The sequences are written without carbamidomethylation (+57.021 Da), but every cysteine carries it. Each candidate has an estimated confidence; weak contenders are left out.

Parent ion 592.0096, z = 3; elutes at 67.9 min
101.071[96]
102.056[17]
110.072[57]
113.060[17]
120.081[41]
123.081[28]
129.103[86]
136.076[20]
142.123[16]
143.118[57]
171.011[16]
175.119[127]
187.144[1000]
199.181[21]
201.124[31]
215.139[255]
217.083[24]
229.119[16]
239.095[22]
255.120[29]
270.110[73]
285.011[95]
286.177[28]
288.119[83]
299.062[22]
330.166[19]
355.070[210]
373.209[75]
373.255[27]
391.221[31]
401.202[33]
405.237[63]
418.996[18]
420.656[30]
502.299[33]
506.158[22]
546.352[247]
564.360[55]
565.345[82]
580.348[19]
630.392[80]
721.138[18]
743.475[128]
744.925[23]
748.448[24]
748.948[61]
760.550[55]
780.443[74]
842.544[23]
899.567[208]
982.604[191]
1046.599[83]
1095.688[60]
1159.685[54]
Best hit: TLATDILM(+15.99)GVLKEVVR
P(correct): 0.99
Mods: oxidation on M8
Monoisotopic mass: 1773.0070 Da
Mass error: -0.0 ppm
Matched intensity: 63%
Backbone bonds with an ion: 11 of 15
Neutral mass: 1773.007 Da
Order not fixed by the main ion series: T1-L2, T4-I6
Fragment annotation:
175.119 y1+
373.255 y3+
502.299 y4+
630.392 y5+
743.475 y6+
842.544 y7+
899.567 y8+
1046.599 y9+
1159.685 y10+
580.348 y10++
744.925 y13++
780.443 y14++
215.139 b2+
286.177 b3+
982.604 y9-CH4SO+
1095.688 y10-CH4SO+
748.448 y14-CH4SO++
187.144 a2+
201.124 int. DI-CO
217.083 int. TD
229.119 int. DI
270.110 int. ATD-H2O
288.119 int. ATD
330.166 int. TDI
401.202 int. LATD
102.056 imm(E)

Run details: The proteins were cleaved with trypsin. The peptide ions were fragmented by HCD.